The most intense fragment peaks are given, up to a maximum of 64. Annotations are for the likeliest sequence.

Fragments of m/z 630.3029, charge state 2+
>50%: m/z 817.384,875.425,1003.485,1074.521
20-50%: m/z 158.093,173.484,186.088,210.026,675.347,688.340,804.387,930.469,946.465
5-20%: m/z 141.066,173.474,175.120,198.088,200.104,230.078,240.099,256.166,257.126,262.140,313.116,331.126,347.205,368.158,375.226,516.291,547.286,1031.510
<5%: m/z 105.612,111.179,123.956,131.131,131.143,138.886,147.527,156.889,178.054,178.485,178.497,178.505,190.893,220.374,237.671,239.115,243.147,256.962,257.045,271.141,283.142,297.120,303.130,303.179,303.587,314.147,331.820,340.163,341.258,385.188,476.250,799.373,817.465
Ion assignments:
175.12: y1
347.21: y3
476.25: y4
547.29: y5
675.35: y6
804.39: y7
875.43: y8
946.47: y9
1003.49: y10
1074.52: y11
186.09: b2
257.13: b3
314.15: b4
385.19: b5
239.12: b3-H2O
240.10: b3-NH3
297.12: b4-NH3
368.16: b5-NH3
158.09: a2
200.10: int. QA
271.14: int. AAGA
Peptide: NAAGAAEQAETAR - firm, 99%
Modifications: none
Molecular formula: C49H82N18O21
Error: +0.8 ppm
Backbone bonds with an ion: 10 of 12
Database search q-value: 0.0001
Protein match: Methyl-accepting chemotaxis protein (DVU_1869, Q72AX1)
Taxon: Nitratidesulfovibrio vulgaris
Stretches of unproven order: N1-A2, T11-A12
Probably co-isolated: DNTLEGDNVQR, 2+, precursor 630.80. Ions: b2 230.08, y2 303.18, b3 331.13, y4 516.29, y6 688.34, y7 817.38, y8 930.47, y9 1031.51

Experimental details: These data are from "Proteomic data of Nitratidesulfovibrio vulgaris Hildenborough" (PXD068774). Taxon: Nitratidesulfovibrio vulgaris str. Hildenborough. Sample conditions: strain: Hildenborough DSM 644; material: whole cell pellet; treatment: no sulfamethoxazole; dose: 0 µM; medium: hydrogen, acetate, sulfate; time: day 31, late stationary phase; extract: tryptic digest of crude extract. Enzyme: trypsin. Instrument: Orbitrap Fusion, HCD.